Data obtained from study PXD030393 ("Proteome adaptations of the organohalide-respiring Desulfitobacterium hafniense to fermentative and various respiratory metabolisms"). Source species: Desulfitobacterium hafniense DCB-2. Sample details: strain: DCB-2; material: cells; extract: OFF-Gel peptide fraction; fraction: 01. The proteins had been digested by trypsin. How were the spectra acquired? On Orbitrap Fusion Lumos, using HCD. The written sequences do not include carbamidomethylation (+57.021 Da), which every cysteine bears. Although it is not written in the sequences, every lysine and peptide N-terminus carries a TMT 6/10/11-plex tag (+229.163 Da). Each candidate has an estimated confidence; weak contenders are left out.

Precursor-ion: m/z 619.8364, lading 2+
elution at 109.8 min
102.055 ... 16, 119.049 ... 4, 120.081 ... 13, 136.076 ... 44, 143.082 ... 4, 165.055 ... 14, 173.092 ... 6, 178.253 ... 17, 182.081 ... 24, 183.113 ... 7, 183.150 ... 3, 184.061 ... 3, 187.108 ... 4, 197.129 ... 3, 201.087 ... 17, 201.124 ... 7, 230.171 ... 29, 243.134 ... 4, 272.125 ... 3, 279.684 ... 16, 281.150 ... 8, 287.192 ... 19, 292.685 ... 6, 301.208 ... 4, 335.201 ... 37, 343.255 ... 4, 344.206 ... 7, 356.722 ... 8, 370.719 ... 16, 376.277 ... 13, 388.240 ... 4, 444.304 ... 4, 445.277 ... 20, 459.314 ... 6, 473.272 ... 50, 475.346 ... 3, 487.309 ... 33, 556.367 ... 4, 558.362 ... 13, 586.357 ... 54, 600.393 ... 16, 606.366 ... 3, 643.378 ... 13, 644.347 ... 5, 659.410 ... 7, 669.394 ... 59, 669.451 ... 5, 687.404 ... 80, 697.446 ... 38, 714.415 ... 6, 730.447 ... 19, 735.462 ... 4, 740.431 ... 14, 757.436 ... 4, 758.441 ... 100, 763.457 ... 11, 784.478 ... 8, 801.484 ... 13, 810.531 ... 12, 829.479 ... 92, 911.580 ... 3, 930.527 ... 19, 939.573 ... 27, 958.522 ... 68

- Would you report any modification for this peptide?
  No modification to report.

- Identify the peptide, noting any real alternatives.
  GWLTAAEVY, very high, 99%

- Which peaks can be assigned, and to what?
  {"immonium E": 102.055, "immonium Y": 136.076, "int(AA)": 143.082, "int(TA)": 173.092, "y1+": 182.081, "int(AE)": 201.087, "cleaved tag": 230.171, "int(AAE)": 272.125, "y2+": 281.150, "b1+": 287.192, "a2+": 445.277, "b2+": 473.272, "a3+": 558.362, "b3+": 586.357, "a4+": 659.410, "b4-H2O+": 669.394, "b4+": 687.404, "a5+": 730.447, "b5-H2O+": 740.431, "b5+": 758.441, "a6+": 801.484, "b6+": 829.479, "a7+": 930.527, "b7+": 958.522}